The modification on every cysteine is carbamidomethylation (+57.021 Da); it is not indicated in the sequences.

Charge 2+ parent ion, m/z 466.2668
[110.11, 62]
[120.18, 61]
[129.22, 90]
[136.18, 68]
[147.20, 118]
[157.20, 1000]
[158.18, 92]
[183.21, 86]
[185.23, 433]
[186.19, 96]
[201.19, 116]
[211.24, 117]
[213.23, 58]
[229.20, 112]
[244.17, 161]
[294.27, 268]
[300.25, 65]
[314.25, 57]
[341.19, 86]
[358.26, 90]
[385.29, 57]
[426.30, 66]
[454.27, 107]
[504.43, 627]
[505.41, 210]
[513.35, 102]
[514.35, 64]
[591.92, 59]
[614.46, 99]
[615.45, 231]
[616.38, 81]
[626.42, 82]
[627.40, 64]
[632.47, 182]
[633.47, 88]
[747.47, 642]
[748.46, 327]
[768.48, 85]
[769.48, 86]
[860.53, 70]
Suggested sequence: ALDQPLFK [very high, 99%]
Chemical formula: C44H70N10O12; Precursor mass error: +1.7 ppm; Protein: Enolase (eno, A9A429); Residues: 116-123; Order not shown by the fragments: P5-L6
Peak labels: F immonium 120.18, y1-H2O+ 129.22, y1+ 147.20, a2+ 157.20, b2+ 185.23, y2+ 294.27, b3+ 300.25, y4+ 504.43, y4+ iso1 505.41, y5-H2O+ 614.46, y5-NH3+ 615.45, y5-NH3+ iso1 616.38, y5+ 632.47, y5+ iso1 633.47, y6+ 747.47, y6+ iso1 748.46, b7-NH3+ 768.48, y7+ 860.53

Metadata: Sample species: Nitrosopumilus maritimus SCM1. Digestion: trypsin. Spectra were acquired on Orbitrap Fusion. The fragment scans are low resolution (about ±0.5 m/z).